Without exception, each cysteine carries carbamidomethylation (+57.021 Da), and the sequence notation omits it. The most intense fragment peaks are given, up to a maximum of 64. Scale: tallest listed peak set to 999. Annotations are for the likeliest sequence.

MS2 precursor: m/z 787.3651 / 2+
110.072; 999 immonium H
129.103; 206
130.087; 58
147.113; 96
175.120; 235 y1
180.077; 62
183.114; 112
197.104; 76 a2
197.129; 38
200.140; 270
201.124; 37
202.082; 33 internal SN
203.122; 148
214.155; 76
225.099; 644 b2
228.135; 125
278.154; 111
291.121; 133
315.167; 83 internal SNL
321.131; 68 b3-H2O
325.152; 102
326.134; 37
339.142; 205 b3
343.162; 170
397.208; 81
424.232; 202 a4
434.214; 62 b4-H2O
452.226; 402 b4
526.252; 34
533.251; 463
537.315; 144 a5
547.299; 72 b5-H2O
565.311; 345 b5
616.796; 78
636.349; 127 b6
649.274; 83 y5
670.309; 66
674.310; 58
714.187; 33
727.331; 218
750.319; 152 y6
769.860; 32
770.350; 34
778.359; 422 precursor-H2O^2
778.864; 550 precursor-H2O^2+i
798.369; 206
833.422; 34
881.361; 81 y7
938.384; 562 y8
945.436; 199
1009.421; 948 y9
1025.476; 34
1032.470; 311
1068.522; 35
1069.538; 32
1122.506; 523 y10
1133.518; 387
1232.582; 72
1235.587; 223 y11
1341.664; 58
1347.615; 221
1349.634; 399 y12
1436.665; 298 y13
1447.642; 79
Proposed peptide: HSNLIAGMTGQCER
Posterior probability: 0.99
Modifications: only the fixed ones; Elemental formula: C62H104N22O22S2; Calculated mass: 1572.7137 Da; Precursor error: +1.2 ppm; Cleavages seen: 10 of 13; Protein match: Long-chain-fatty-acid--CoA ligase 4 (ACSL4, O60488); Protein positions: 292-305; Species: Homo sapiens; Precursor neutral mass: 1572.716 Da; Residues the ladder does not order: G10-E13
Probable co-eluting peptide: QVDVTSFAGHPCTR [z=2] - b2 228.135, b3 343.162, y4 533.251, y5 670.309, y6 727.331, y7 798.369, y8 945.436, y9 1032.470, y10 1133.518, y11 1232.582, y12 1347.615

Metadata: Organism: Homo sapiens. Recorded for this sample: material: kidney tissue; method: LC-MS/MS, Q Exactive HF. These are HCD spectra.